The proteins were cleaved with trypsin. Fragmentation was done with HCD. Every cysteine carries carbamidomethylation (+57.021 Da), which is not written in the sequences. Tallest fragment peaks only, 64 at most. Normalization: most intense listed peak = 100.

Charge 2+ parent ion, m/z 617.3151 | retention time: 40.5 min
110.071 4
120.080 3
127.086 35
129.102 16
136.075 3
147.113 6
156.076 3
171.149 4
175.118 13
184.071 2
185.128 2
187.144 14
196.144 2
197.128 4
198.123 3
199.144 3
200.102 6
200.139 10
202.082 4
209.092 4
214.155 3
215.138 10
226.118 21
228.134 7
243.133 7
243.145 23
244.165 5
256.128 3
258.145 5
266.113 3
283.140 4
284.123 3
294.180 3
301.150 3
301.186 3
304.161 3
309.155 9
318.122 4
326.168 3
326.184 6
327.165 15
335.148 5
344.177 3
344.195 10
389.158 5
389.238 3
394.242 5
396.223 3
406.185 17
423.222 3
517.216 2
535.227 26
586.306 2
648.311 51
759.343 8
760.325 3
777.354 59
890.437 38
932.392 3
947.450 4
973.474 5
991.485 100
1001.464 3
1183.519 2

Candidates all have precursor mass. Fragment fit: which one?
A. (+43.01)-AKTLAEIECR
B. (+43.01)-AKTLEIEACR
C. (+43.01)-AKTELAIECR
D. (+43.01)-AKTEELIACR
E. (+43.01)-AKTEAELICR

(+43.01)-AKTLEIEACR, candidate B. b and y ions matched to peaks: 7 for A, 10 for B, 7 for C, 7 for D and 6 for E.

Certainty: 99%
Interpreted peaks:
* 175.118 = y1
* 335.148 = y2
* 406.185 = y3
* 535.227 = y4
* 648.311 = y5
* 777.354 = y6
* 890.437 = y7
* 991.485 = y8
* 243.145 = b2
* 344.195 = b3
* 318.122 = y2-NH3
* 389.158 = y3-NH3
* 517.216 = y4-H2O
* 759.343 = y6-H2O
* 760.325 = y6-NH3
* 973.474 = y8-H2O
* 226.118 = b2-NH3
* 326.184 = b3-H2O
* 327.165 = b3-NH3
* 187.144 = TL-CO internal
* 197.128 = TL-H2O internal
* 215.138 = TL internal
* 243.133 = LE internal